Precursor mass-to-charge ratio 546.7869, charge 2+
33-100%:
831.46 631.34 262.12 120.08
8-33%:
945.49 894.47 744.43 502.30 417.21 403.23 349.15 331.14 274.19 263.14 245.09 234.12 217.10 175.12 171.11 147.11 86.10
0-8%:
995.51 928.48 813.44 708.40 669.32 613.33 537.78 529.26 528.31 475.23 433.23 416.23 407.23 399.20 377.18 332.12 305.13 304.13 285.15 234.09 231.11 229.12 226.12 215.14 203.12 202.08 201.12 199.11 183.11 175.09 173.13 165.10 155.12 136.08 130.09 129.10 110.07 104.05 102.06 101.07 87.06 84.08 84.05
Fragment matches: y1 175.12, y2 274.19, y3 403.23, y4 502.30, y5 631.34, y6 744.43, y7 831.46, y7++ 416.23, y8 945.49, b2 262.12, b3 349.15, y5-H2O 613.33, y7-H2O 813.44, y7-H2O++ 407.23, y8-NH3 928.48, b2-NH3 245.09, b3-H2O 331.14, b3-NH3 332.12, a2 234.12, int SL-CO 173.13, int SL-H2O 183.11, int SL 201.12, int NS 202.08, int EV 229.12, immonium E-H2O 84.05, immonium L/I 86.10, immonium N 87.06, immonium E 102.06, immonium F 120.08
Interpretation: FNSLEVEVR, 99%
Modified residues: none
Molecular formula: C48H77N13O16
Theoretical neutral mass: 1091.5611 Da
Intensity explained: 71%
Bond coverage: 8 of 8
From protein: Xylulose kinase (PSYICH_LOCUS7459, A0A9P0CWN6)
Residues: 406-414
Taxon: Psylliodes chrysocephalus
Measured neutral mass: 1091.559 Da

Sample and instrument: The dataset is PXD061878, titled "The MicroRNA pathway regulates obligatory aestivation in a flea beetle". Source species: Psylliodes chrysocephalus. Whole bodies of four females pooled, urea/thiourea extraction, chloroform/methanol precipitation, trypsin digestion in RapiGest, C18 StageTip cleanup; nano-LC reversed phase on Q Exactive HF, data-dependent top-10 HCD, label-free quantification in MaxQuant. The sample: material: whole body, adult females (pool of 4). The digestion used trypsin. Fragmentation method: HCD.